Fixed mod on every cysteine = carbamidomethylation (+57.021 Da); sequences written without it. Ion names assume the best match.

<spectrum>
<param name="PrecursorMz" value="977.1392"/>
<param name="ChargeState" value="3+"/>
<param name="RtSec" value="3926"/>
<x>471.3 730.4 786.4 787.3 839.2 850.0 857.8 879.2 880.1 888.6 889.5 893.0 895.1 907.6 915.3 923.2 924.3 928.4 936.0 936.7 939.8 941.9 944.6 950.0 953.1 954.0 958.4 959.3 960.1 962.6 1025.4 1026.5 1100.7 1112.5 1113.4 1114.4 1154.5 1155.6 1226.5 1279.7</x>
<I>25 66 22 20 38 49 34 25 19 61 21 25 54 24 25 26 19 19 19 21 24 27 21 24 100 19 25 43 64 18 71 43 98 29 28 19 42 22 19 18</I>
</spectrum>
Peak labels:
730.4,y6
839.2,b14²⁺
888.6,b15²⁺
928.4,y8
953.1,b16²⁺
1025.4,y9
1026.5,y9 13C
1100.7,b19²⁺
1154.5,y10
1155.6,y10 13C
Ranking:
* FNQPIFHCNNISGFVEPVVPESQNR: possible
Measured neutral mass: 2928.396 Da

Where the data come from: Peptides were produced with trypsin as the protease. Note that fragmentation was by CID. Expect fragment mass errors of up to 0.5 m/z.